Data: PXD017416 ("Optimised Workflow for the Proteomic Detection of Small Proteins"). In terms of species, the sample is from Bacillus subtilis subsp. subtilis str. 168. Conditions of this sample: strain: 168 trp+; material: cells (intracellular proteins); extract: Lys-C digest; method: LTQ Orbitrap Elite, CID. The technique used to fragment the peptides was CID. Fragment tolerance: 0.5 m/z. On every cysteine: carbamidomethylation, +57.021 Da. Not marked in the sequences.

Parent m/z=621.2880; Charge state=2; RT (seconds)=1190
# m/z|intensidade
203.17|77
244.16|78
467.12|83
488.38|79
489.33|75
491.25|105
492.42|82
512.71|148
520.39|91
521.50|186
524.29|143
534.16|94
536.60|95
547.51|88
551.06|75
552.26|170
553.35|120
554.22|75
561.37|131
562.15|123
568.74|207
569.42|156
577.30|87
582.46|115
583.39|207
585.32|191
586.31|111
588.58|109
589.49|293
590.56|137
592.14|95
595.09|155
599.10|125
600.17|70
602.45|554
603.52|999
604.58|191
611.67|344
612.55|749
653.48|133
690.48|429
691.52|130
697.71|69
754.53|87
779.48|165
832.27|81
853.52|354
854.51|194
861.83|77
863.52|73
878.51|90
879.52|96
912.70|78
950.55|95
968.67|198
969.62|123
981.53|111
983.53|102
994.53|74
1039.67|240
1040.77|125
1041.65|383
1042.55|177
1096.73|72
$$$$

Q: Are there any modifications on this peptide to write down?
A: No.

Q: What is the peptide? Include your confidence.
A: SDADYTTNLNK
Reliability: 99%

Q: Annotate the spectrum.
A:
488.38 y4
589.49 y5
690.48 y6
853.52 y7
968.67 y8
1039.67 y9
520.39 y9(2+)
203.17 b2
552.26 b5
653.48 b6
754.53 b7
981.53 b9
244.16 y2-17
950.55 y8-18
612.55 parent-18(2+)
590.56 y5 M+1
691.52 y6 M+1
854.51 y7 M+1
969.62 y8 M+1
1040.77 y9 M+1

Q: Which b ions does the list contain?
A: b2, b5, b6, b7 and b9.

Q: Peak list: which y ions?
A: y4, y5, y6, y7, y8 and y9.